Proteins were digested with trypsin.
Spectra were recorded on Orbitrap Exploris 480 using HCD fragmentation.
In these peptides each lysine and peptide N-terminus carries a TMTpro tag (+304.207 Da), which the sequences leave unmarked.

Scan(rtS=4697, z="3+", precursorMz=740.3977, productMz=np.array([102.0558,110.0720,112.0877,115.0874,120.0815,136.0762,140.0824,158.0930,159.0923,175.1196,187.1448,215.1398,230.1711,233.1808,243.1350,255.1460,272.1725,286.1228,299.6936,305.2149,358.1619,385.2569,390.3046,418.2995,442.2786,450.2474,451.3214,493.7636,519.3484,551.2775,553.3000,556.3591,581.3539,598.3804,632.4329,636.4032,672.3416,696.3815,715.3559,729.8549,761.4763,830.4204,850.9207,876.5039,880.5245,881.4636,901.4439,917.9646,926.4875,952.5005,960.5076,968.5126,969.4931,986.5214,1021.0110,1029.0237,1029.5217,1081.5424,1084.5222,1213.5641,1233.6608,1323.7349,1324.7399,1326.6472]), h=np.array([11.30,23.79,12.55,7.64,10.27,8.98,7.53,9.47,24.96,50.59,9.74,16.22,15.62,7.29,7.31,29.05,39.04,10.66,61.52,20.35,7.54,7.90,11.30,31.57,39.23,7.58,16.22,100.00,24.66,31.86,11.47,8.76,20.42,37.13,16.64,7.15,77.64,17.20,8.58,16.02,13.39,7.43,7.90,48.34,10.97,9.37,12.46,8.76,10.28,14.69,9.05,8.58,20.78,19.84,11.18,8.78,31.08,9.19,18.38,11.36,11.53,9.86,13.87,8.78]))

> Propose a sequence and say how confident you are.
1. LTLEDLEDSWDRGIPR - 0.99

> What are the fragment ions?
- imm E, 102.0558
- imm R-NH3, 112.0877
- y1-NH3, 158.0930
- imm W, 159.0923
- y1, 175.1196
- int TL-CO, 187.1448
- int TL, 215.1398
- int LE, 243.1350
- y2-NH3, 255.1460
- y2, 272.1725
- y5^2, 299.6936
- cleaved tag, 305.2149
- int LED, 358.1619
- y3, 385.2569
- a1, 390.3046
- b1, 418.2995
- y4, 442.2786
- y7^2, 450.2474
- y8^2, 493.7636
- b2, 519.3484
- y9^2, 551.2775
- y5-NH3, 581.3539
- y5, 598.3804
- b3, 632.4329
- y11^2, 672.3416
- y6-NH3, 696.3815
- y12^2, 729.8549
- b4, 761.4763
- y14^2, 850.9207
- b5, 876.5039
- y15^2, 901.4439
- b13^2, 917.9646
- y8-H2O, 968.5126
- y8-NH3, 969.4931
- y8, 986.5214
- y9-NH3, 1084.5222
- y10-NH3, 1213.5641
- b8, 1233.6608
- y11-NH3, 1326.6472